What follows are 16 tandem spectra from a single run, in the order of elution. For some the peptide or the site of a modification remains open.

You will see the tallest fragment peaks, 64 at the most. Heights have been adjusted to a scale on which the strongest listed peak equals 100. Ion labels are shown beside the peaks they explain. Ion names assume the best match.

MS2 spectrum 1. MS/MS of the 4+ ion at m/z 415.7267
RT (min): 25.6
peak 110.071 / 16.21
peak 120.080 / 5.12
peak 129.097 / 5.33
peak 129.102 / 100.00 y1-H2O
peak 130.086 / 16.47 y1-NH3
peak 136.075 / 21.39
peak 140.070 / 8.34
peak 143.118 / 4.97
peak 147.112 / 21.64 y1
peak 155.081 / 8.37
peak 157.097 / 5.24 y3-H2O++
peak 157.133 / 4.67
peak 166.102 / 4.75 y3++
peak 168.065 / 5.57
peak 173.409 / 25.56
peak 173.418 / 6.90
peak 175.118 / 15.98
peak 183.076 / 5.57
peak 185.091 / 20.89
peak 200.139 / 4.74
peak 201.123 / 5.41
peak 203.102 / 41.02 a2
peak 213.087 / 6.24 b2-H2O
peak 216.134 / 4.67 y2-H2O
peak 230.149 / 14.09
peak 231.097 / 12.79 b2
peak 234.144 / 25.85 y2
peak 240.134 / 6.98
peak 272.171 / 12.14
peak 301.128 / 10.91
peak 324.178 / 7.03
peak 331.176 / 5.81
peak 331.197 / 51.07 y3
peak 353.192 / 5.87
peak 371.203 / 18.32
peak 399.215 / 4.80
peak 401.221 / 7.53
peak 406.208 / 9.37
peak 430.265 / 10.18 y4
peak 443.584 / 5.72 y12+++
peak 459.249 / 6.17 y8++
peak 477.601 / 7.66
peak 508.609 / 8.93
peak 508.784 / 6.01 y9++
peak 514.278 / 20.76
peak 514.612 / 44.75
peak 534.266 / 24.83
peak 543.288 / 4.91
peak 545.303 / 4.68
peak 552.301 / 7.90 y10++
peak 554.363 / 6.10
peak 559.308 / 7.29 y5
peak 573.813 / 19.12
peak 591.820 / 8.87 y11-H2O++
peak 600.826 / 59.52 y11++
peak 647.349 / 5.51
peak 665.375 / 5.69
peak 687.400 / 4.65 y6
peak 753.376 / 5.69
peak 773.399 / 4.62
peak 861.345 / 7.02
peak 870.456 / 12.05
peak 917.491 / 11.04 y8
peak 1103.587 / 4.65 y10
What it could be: {"TETKPSVTEKEVPSK": "almost certain, 99%"}

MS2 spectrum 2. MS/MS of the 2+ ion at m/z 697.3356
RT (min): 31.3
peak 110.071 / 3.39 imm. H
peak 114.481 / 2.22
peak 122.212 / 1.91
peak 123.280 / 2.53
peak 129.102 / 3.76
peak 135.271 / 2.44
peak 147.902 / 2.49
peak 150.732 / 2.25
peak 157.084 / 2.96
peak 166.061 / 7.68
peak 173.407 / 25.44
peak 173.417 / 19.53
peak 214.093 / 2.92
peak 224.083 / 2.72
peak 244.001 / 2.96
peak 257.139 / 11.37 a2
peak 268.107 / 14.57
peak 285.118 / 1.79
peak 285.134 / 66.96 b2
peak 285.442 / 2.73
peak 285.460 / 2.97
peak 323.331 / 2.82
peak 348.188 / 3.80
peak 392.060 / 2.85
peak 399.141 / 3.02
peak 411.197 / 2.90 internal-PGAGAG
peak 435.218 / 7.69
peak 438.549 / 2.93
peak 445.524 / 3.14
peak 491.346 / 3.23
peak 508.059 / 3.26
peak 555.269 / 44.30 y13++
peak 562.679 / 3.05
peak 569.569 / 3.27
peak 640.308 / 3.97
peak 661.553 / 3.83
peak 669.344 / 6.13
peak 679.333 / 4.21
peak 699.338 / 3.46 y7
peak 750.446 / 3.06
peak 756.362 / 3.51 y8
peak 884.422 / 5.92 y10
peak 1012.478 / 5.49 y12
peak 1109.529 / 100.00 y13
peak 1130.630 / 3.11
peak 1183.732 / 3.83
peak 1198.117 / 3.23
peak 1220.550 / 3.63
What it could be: {"FHPGAGAGPGPGTDR": "highly likely, 90%"}

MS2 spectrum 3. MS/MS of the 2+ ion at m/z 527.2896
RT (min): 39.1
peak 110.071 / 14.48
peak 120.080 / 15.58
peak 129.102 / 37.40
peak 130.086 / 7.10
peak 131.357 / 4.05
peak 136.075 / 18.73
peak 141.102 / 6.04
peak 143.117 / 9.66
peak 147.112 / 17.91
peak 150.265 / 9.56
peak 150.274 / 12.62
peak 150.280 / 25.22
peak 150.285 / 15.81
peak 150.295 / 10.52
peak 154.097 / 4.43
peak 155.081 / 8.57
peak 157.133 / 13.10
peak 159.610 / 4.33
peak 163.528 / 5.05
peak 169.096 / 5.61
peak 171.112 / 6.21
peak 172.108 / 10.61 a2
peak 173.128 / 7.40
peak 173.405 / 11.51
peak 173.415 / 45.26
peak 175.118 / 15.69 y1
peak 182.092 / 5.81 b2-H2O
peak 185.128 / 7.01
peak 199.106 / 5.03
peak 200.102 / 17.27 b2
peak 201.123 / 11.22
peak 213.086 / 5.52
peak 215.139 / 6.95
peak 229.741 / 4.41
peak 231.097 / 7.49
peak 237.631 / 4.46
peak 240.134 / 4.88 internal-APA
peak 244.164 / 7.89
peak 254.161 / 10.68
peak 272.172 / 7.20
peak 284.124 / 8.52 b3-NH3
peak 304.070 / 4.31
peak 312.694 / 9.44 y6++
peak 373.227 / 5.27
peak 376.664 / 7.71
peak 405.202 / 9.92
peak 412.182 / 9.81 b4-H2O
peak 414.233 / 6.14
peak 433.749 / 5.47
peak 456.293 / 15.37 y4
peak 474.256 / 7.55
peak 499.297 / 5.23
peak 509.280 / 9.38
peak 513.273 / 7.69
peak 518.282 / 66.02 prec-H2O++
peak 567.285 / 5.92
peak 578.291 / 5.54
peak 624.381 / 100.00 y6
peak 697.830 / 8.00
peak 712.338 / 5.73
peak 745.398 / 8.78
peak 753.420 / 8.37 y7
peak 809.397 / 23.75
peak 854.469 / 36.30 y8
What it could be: {"QATEPAPALR": "highly likely, 85%"}

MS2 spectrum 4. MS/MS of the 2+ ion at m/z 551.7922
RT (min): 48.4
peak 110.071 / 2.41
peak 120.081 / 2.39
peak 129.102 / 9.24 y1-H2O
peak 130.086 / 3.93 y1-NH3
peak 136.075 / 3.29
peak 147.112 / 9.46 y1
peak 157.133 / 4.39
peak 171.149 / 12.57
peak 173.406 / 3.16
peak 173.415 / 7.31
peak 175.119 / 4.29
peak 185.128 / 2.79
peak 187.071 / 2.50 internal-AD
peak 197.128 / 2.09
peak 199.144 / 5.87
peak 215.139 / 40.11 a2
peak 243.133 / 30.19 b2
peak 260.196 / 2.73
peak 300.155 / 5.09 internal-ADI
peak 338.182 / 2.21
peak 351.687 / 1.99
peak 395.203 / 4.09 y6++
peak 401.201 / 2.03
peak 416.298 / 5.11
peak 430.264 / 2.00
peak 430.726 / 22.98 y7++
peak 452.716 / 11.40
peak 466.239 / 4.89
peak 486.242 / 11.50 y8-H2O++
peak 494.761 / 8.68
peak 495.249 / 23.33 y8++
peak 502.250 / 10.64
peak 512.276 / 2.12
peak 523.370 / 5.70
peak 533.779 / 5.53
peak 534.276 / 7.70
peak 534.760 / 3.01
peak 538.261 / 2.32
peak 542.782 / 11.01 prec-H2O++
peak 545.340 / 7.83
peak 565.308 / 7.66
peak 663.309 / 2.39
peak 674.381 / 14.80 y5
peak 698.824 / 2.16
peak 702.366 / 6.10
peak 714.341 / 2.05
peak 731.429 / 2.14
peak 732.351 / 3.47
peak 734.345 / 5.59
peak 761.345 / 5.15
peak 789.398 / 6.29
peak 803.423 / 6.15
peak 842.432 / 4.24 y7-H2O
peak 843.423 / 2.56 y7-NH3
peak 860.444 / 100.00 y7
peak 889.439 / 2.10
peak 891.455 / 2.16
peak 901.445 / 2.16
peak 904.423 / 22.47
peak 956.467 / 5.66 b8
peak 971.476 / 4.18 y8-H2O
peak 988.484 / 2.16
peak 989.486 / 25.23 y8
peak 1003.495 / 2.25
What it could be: {"LEADIREEK": "almost certain, 98%"}

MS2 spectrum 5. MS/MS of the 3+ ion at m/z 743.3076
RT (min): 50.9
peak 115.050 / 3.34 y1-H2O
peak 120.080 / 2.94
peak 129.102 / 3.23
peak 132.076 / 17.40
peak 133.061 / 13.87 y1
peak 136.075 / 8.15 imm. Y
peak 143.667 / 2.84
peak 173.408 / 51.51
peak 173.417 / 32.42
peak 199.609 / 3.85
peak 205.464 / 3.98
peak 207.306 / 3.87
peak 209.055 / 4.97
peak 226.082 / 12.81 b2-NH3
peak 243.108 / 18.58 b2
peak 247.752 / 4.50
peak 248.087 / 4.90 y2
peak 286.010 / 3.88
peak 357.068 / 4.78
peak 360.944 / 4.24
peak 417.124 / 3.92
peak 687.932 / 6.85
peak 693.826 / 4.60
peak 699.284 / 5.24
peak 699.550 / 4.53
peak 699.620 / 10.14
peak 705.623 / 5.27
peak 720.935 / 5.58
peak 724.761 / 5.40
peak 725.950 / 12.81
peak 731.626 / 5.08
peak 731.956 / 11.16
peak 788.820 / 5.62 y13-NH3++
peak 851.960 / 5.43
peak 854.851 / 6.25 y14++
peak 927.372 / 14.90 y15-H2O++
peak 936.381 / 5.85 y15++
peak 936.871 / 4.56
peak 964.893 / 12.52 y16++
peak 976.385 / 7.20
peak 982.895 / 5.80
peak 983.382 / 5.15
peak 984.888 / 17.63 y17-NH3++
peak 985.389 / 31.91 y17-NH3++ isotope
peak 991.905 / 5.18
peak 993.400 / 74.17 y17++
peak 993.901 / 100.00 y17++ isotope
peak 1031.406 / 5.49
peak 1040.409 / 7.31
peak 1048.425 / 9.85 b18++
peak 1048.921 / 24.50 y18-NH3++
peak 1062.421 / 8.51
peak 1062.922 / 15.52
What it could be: {"NQGGYDRYSGGNYRDNYDN": "highly likely, 90%"}

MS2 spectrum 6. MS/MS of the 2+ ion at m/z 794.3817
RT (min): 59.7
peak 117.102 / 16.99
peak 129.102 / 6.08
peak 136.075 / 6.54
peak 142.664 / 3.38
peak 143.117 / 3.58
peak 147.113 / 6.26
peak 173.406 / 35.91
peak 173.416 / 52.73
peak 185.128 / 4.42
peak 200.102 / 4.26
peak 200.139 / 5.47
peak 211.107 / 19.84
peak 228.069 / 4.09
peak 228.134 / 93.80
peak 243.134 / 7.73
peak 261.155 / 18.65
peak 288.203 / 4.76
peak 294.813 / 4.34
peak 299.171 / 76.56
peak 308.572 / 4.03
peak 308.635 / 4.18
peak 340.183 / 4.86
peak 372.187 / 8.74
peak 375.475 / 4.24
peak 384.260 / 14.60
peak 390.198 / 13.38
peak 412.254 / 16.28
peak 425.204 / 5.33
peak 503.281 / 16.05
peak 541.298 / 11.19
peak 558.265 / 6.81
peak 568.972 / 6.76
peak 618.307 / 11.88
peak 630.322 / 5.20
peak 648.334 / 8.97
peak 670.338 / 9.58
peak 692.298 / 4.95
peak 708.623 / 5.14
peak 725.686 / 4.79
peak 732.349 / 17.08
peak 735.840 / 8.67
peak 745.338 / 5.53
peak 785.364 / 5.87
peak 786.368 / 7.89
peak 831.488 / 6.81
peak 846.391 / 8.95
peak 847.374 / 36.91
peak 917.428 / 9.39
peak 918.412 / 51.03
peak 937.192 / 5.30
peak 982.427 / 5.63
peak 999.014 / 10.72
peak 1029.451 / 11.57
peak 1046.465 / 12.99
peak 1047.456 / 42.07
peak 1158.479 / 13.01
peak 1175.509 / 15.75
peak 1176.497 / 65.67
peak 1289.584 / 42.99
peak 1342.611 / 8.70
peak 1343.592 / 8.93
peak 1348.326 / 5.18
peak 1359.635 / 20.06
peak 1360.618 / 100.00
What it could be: no reliable match

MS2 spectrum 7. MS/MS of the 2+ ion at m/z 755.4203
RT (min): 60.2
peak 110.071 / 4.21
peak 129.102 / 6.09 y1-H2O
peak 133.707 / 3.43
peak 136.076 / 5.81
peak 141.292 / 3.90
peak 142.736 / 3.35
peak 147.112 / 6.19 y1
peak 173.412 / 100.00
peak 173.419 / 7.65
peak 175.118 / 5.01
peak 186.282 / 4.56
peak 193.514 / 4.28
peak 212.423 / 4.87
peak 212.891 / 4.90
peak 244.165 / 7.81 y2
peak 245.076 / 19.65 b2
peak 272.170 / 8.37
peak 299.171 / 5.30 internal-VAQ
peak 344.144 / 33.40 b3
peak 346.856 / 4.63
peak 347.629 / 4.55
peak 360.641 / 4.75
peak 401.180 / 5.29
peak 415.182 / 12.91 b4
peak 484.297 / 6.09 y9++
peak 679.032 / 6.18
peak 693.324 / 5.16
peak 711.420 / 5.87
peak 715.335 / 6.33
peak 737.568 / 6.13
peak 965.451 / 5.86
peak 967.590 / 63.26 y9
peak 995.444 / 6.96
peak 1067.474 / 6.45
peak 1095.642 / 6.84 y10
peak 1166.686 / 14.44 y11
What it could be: {"DEVAQPLNLSAKPK": "highly likely, 90%"}

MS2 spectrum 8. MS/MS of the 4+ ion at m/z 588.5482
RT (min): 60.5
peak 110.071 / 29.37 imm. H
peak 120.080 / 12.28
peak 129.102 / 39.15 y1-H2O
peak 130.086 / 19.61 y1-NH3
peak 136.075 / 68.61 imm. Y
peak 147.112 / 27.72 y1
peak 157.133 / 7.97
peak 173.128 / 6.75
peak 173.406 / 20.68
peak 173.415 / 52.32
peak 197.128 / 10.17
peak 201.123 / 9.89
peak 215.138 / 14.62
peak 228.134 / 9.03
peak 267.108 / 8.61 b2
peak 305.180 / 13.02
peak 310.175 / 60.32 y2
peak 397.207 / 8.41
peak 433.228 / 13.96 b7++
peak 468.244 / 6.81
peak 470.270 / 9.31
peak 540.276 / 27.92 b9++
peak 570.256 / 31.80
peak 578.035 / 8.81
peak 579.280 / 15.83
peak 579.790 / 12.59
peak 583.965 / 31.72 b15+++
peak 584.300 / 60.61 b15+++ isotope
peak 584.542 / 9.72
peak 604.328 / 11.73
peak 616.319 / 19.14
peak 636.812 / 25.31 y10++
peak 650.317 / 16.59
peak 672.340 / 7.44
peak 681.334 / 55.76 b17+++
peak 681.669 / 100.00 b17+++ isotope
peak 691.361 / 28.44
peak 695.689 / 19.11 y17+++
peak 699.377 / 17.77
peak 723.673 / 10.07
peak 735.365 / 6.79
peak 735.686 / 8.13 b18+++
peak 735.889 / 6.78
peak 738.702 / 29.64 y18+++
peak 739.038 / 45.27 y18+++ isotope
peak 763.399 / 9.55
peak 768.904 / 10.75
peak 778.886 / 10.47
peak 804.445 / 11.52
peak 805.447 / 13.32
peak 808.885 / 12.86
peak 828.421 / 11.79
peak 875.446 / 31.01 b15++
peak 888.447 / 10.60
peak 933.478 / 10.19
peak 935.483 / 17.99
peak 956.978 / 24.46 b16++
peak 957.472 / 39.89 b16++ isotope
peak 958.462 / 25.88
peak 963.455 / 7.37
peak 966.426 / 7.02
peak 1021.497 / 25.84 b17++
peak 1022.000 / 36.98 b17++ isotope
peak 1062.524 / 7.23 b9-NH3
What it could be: {"HETRLVEVDSGRQIEYEYK": "highly likely, 90%"}
Probable co-eluting peptide: EITALAPSTM[Oxidation]K, 2+, precursor 589.31. Ions: y5 579.280, y6 650.317, y7 763.399, y9 935.483

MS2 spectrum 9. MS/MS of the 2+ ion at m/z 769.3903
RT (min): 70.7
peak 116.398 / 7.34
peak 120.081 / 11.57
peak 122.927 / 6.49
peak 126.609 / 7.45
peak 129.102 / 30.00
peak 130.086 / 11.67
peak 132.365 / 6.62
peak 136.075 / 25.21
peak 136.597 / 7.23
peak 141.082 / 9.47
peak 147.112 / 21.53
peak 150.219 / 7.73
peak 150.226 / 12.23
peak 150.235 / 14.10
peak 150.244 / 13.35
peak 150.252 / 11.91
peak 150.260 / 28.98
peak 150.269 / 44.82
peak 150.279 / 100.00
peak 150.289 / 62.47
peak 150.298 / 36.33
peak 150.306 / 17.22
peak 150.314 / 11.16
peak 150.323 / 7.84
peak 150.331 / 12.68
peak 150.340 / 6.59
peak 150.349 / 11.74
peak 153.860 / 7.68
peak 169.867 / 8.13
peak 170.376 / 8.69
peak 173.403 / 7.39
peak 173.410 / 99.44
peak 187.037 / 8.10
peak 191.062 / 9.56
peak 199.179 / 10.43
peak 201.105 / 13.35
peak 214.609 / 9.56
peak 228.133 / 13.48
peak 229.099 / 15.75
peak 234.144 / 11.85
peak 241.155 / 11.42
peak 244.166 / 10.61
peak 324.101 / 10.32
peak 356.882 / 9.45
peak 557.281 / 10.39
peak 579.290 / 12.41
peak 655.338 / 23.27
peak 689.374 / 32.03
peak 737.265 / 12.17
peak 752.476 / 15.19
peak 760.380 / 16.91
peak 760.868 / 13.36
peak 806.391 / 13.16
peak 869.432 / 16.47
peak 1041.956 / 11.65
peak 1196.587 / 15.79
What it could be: unknown

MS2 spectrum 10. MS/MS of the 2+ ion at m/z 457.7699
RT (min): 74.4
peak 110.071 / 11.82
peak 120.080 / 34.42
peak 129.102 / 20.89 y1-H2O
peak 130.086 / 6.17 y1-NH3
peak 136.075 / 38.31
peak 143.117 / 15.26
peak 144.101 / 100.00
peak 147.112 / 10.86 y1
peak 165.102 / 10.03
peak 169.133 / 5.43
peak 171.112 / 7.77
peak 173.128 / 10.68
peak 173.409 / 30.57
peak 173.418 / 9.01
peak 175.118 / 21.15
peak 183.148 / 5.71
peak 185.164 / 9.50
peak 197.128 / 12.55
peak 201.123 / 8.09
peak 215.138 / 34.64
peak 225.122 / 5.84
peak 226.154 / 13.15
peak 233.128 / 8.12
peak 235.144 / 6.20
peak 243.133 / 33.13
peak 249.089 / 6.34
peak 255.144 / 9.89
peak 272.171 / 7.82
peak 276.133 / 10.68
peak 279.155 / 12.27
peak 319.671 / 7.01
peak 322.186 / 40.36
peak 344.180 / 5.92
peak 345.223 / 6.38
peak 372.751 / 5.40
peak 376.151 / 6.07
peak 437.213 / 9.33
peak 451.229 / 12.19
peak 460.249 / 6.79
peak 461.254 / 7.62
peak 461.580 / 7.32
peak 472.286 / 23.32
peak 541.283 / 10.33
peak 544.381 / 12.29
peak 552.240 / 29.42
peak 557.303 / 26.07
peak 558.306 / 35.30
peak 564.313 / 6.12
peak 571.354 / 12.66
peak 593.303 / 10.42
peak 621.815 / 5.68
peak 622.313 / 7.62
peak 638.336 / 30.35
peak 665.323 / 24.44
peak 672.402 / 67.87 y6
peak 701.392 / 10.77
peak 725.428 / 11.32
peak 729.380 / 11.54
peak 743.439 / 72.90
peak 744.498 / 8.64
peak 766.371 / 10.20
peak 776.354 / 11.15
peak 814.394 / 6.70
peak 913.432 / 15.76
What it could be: {"KNDIPSLK": "more likely than not, 80%"}

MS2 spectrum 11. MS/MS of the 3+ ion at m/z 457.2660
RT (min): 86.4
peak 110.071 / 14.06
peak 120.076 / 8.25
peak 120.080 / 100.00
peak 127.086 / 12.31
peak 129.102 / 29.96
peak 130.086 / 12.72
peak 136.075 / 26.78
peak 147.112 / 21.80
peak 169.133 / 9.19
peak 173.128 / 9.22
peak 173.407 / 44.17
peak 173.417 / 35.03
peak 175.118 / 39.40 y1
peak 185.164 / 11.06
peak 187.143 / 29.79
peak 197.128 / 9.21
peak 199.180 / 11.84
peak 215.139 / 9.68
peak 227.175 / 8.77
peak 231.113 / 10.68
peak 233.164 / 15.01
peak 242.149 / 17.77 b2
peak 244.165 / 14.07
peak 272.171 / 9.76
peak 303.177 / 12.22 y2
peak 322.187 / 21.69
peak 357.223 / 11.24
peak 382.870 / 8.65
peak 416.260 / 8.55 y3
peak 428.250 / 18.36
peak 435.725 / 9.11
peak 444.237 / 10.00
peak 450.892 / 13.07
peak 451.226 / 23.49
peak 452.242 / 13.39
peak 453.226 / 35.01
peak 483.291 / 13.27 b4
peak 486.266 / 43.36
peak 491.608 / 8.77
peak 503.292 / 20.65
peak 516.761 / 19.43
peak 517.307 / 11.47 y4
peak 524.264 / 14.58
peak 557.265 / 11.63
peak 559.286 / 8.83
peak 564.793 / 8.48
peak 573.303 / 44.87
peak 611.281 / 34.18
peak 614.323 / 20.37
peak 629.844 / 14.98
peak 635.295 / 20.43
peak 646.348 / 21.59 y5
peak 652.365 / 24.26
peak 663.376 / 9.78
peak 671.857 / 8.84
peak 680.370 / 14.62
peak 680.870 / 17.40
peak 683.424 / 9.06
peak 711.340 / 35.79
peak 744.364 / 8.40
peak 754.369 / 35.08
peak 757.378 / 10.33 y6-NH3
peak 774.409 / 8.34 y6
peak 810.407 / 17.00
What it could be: {"IQLQIQETLQR": "highly likely, 90%"}

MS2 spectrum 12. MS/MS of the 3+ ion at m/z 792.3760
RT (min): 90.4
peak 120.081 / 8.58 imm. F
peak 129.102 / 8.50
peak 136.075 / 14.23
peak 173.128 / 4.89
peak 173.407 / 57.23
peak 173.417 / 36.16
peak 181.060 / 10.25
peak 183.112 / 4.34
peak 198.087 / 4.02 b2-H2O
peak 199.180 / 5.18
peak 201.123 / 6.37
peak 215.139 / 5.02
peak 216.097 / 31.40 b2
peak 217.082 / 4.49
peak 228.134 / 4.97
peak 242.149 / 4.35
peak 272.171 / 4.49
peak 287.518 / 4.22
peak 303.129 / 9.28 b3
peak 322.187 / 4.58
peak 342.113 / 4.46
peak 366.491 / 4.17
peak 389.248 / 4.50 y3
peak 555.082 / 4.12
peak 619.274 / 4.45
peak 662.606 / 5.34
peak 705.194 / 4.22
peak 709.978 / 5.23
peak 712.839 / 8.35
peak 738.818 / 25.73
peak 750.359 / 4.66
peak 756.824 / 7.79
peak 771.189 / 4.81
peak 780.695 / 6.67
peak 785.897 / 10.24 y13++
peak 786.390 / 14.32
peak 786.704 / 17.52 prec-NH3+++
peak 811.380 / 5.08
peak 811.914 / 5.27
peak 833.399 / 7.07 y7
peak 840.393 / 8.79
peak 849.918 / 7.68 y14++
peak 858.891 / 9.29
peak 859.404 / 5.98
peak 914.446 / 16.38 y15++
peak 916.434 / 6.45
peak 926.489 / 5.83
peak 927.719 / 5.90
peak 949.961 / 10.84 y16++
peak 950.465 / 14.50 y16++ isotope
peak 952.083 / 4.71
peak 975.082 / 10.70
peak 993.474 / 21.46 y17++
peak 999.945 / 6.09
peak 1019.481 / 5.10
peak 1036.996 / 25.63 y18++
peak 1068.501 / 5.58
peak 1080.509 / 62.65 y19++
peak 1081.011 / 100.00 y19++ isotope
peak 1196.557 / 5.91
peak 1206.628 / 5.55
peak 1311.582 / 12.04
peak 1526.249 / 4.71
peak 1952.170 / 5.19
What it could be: {"SQSSSAEQSFLFSREEADTLR": "highly likely, 90%"}

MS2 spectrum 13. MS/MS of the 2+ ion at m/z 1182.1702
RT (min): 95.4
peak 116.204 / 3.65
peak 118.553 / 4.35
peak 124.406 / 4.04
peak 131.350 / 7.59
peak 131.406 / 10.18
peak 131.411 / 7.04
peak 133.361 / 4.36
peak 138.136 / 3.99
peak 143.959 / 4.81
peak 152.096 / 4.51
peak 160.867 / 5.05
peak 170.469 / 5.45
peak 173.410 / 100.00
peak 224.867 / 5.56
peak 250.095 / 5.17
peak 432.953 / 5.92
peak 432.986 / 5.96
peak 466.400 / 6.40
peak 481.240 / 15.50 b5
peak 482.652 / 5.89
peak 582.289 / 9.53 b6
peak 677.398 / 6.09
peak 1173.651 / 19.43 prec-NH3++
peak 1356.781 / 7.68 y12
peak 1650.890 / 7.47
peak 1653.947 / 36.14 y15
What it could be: {"[Gln->pyro-Glu]-QVGNVTKPTVIISQEGDKVVIR": "about even, 60%"}

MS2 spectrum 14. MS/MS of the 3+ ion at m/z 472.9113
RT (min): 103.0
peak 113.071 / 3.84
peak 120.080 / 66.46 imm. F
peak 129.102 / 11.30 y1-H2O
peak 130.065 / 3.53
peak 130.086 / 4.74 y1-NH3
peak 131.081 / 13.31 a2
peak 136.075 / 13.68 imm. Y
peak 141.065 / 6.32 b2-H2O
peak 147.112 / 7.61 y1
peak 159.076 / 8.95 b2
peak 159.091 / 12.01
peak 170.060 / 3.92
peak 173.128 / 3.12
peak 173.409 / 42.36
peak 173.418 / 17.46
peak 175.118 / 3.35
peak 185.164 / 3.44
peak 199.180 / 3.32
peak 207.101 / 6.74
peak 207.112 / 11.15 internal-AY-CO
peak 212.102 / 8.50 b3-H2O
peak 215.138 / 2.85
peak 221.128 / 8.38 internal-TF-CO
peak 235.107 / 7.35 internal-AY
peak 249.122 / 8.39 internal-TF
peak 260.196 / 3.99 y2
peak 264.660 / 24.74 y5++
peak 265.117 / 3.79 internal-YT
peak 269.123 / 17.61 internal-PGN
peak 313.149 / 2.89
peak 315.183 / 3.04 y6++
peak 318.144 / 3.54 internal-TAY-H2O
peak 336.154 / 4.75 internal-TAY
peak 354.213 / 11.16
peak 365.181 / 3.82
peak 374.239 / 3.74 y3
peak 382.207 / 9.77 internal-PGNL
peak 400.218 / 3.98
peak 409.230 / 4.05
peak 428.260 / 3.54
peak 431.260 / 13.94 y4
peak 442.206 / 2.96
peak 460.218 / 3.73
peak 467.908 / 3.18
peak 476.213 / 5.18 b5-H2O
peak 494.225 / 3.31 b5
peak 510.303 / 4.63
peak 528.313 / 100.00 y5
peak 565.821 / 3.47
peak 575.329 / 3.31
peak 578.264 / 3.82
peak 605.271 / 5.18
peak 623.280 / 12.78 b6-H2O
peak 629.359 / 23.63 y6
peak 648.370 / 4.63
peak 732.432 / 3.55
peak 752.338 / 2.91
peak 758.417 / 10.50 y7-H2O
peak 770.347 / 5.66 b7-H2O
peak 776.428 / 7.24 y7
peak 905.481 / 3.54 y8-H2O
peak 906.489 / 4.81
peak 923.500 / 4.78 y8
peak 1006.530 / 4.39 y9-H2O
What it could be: {"GTAYTFFTPGNLK": "almost certain, 99%"}

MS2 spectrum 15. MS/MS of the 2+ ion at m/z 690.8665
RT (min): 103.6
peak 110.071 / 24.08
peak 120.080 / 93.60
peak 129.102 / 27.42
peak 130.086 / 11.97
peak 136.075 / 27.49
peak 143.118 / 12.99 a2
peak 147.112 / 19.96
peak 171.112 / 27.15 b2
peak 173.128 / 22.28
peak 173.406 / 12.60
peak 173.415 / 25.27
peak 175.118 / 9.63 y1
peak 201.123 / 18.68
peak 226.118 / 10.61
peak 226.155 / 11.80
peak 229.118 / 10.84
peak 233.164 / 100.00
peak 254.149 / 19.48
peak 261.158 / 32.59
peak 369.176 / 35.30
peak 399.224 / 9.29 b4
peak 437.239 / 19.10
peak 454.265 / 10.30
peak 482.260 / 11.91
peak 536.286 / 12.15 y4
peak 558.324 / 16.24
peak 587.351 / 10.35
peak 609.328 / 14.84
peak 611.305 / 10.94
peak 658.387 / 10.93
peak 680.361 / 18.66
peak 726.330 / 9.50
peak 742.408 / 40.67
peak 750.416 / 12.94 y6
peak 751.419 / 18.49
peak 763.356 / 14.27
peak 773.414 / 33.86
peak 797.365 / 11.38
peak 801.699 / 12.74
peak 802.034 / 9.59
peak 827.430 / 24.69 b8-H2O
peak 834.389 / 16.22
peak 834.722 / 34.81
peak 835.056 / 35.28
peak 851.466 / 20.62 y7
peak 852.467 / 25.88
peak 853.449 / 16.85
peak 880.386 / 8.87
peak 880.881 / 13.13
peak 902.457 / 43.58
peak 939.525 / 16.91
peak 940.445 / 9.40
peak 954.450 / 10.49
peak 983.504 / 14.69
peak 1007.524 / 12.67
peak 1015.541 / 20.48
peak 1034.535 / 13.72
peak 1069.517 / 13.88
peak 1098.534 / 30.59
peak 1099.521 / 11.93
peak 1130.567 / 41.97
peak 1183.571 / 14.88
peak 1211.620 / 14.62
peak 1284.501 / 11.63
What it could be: {"VALDMTTLTIM[Oxidation]R": "highly likely, 90%"}

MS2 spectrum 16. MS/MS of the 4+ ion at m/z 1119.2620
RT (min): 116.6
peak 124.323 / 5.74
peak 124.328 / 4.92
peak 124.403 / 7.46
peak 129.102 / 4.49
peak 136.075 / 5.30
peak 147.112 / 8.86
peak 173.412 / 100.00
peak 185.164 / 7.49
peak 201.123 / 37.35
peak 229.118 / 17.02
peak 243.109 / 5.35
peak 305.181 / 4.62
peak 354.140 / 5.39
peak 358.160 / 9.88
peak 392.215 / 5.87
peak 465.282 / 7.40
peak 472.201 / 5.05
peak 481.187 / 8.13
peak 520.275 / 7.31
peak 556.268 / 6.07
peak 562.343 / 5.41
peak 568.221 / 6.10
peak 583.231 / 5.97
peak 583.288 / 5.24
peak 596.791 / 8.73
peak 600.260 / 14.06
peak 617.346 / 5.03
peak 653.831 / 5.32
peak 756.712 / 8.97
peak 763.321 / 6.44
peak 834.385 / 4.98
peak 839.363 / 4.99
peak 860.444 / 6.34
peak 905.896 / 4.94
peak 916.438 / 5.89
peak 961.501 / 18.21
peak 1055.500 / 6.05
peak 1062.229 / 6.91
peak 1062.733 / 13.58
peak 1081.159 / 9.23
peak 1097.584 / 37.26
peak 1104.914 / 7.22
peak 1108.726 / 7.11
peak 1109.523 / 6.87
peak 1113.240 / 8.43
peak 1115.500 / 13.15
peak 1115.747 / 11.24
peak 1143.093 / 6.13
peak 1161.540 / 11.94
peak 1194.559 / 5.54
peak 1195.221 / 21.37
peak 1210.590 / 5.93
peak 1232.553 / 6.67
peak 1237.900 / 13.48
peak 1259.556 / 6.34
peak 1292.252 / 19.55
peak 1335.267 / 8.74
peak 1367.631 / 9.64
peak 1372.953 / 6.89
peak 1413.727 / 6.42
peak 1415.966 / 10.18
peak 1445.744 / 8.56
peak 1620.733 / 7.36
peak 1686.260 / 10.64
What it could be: no peptide assigned

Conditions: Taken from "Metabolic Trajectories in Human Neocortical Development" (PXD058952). Sample organism: Homo sapiens. Reduction/alkylation, S-trap trypsin digestion; EASY-nanoLC with 50 cm C18 column, 80 min gradient; Orbitrap Fusion; DDA (HCD) for spectral library, DIA with 40 variable windows for samples. Enzymatic digestion was performed using trypsin. Measured on Orbitrap Fusion (HCD).